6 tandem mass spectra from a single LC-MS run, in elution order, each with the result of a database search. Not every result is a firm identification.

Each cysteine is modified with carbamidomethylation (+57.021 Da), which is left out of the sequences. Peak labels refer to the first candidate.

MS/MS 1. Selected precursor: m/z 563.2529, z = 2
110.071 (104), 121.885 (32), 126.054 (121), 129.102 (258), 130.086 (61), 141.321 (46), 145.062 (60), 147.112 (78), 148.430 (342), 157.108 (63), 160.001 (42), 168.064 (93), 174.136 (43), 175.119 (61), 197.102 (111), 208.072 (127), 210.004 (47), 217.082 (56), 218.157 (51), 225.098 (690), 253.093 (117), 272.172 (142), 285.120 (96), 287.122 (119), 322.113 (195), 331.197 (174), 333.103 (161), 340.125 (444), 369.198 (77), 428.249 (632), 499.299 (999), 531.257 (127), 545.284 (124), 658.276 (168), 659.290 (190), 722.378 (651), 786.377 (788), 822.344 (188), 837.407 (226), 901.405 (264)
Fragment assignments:
110.071: immonium H
129.102: y1-H2O
130.086: y1-NH3
147.112: y1
197.102: a2
225.098: b2
253.093: int. HD
322.113: b3-H2O
331.197: y3
340.125: b3
428.249: y4
722.378: y7-CH4SO
786.377: y7
837.407: y8-CH4SO
901.405: y8
First choice: SHDPNM[Oxidation]PPSK (prob. 99%)
Elemental formula: C46H72N14O17S | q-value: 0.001

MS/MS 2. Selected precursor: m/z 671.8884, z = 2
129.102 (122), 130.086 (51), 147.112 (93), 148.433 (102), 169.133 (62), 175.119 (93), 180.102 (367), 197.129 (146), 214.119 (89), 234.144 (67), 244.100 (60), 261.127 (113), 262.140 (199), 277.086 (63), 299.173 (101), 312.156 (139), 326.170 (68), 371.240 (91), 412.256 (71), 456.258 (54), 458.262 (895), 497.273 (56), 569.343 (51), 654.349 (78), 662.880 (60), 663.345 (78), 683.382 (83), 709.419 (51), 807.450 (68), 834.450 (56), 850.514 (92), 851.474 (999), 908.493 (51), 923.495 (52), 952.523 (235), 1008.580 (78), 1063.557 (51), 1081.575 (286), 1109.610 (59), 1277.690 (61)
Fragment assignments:
129.102: y1-H2O
130.086: y1-NH3
147.112: y1
234.144: y2
662.880: parent-H2O²⁺
850.514: b8
1008.580: b10
First choice: RPVVLVGETGTSK (prob. 90%)
Elemental formula: C58H103N17O19 | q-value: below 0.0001

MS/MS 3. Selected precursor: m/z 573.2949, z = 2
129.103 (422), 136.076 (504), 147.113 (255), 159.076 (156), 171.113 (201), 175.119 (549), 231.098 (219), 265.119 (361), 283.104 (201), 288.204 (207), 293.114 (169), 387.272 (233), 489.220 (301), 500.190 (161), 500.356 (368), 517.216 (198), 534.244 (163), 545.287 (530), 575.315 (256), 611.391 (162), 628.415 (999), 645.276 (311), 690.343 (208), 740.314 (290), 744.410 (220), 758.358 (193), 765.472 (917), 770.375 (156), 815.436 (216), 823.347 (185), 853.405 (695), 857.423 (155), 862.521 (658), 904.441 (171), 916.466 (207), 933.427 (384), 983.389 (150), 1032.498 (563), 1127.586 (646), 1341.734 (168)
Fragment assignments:
129.103: y1-H2O
136.076: immonium Y
147.113: y1
171.113: b2
904.441: y8
1032.498: y10
First choice: IGAGSYSTVYK (prob. 90%)
Elemental formula: C52H80N12O17 | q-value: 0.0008

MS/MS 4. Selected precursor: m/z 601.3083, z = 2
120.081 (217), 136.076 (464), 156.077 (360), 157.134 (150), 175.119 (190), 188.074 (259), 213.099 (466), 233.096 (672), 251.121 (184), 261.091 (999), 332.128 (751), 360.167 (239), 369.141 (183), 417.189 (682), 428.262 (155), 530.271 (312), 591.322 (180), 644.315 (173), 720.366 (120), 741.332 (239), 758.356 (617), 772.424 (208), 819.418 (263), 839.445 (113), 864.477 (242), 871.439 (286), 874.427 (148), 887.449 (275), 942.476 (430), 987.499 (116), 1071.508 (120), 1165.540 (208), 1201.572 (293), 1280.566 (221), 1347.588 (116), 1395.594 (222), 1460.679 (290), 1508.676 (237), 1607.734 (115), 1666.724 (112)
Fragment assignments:
120.081: immonium F
136.076: immonium Y
864.477: y7
First choice: SSYTQDFLLK (prob. 60%); or something else (prob. 40%)
Likely co-fragmented peptide: M[Oxidation]FLDDYDDRPVMNR, charge 3, m/z 601.60; its peaks: y1 175.119, y6 772.424, y7 887.449, y9 1165.540, y10 1280.566, y11 1395.594, y12 1508.676

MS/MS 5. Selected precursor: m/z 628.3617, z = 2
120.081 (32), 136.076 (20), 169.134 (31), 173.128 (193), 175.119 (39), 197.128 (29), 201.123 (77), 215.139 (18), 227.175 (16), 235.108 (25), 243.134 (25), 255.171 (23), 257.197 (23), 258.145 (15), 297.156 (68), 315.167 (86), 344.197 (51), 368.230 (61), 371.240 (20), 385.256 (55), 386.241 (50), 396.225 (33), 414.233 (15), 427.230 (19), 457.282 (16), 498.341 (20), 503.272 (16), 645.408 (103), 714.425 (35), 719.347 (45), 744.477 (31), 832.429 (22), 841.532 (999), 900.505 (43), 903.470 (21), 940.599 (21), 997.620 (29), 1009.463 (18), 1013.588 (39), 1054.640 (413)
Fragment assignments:
175.119: y1
215.139: a2
243.134: b2
714.425: y6
900.505: y7
1013.588: y8
First choice: LELWNQLALR (prob. 90%)
Elemental formula: C58H94N16O15 | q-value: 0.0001
Likely co-fragmented peptide: TVGGVPVFIPLR, charge 2, m/z 627.88; its peaks: b2 201.123, b3 258.145, b4 315.167, y3 385.256, b5 414.233, y4 498.341, y5 645.408, y6 744.477, y7 841.532, y8 940.599, y9 997.620, y10 1054.640

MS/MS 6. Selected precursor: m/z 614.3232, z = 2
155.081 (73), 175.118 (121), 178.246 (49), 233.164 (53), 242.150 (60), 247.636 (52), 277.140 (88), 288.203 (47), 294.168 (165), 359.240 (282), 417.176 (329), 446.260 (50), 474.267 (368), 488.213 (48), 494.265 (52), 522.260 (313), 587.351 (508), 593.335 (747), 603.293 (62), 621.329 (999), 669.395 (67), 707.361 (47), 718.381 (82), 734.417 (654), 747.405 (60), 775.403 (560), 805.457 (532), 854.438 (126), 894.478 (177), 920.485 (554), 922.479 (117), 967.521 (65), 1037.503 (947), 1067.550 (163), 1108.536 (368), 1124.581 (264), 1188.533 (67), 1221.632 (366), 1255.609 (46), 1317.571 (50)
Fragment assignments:
707.361: y6
854.438: y7
967.521: y8
First choice: YPLFLDFANK (prob. 90%)
Elemental formula: C61H86N12O15 | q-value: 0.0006
Likely co-fragmented peptide: HRPMVPGFDAFIDALR, charge 3, m/z 614.65; its peaks: y1 175.118, y2 288.203, b2 294.168, y3 359.240, y4 474.267, b4 522.260, y5 587.351, b5 621.329, b6 718.381, y6 734.417, b7 775.403, y7 805.457, y8 920.485, b9 1037.503, y9 1067.550, b10 1108.536, y10 1124.581, y11 1221.632, b11 1255.609

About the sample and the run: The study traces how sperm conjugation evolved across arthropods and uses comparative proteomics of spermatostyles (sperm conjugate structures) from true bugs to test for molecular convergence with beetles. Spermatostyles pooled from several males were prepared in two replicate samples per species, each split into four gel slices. Enzyme: trypsin. Run on Orbitrap Fusion Lumos.